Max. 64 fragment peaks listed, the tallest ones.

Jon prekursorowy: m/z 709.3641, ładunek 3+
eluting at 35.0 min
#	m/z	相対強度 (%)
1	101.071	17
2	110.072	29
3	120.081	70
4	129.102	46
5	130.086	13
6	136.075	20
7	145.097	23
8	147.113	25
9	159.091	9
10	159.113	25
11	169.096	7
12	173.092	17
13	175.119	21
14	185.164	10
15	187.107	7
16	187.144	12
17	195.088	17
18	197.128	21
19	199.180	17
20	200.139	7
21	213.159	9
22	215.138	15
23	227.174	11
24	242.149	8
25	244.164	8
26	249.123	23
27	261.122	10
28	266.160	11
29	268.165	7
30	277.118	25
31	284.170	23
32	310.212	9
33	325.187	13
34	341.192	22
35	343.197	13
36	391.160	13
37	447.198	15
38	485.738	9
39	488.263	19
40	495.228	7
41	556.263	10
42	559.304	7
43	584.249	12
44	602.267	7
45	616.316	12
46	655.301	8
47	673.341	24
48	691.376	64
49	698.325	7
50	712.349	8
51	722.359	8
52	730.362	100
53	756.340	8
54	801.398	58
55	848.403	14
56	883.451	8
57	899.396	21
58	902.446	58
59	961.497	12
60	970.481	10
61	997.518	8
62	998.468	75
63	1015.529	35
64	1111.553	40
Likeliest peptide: FENLGHSNVILTAGGGAFGHK
Confidence: firm, 99%
PTMs: none
Chemical formula: C95H144N28O28
Calculated mass: 2125.0705 Da
Precursor error: -0.0 ppm
Explained intensity: 71%
Cleavages seen: 15 of 20
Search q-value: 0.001
Observed mass: 2125.070 Da
Peptide ends: one end was not made by the enzyme
Stretches of unproven order: F1-E2, L4-H6, S7-N8, G16-A17
What each peak is: 110.072 -> imm(H) | 120.081 -> imm(F) | 129.102 -> y1-H2O | 130.086 -> y1-NH3 | 145.097 -> internal TA-CO | 147.113 -> y1 | 173.092 -> internal TA | 185.164 -> internal VI-CO | 187.144 -> internal LT-CO | 195.088 -> internal GH | 197.128 -> internal LT-H2O | 199.180 -> internal IL-CO | 213.159 -> internal VI | 215.138 -> internal LT | 227.174 -> internal IL | 249.123 -> a2 | 266.160 -> y2-H2O | 277.118 -> b2 | 284.170 -> y2 | 341.192 -> y3 | 343.197 -> internal LTAG | 391.160 -> b3 | 488.263 -> y4 | 616.316 -> y6 | 673.341 -> y7 | 698.325 -> b6 | 730.362 -> y8 | 801.398 -> y9 | 899.396 -> b8 | 902.446 -> y10 | 997.518 -> y11-H2O | 998.468 -> b9 | 1015.529 -> y11 | 1111.553 -> b10

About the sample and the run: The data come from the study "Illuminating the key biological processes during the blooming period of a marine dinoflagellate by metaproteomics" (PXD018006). The sample material stems from Prorocentrum donghaiense. Recorded for this sample: material: cells (field phytoplankton); setting: coastal sea, dinoflagellate bloom area; extract: tryptic peptides, high-pH reversed-phase fraction. Digest: trypsin. Data were collected with HCD fragmentation on Q Exactive HF.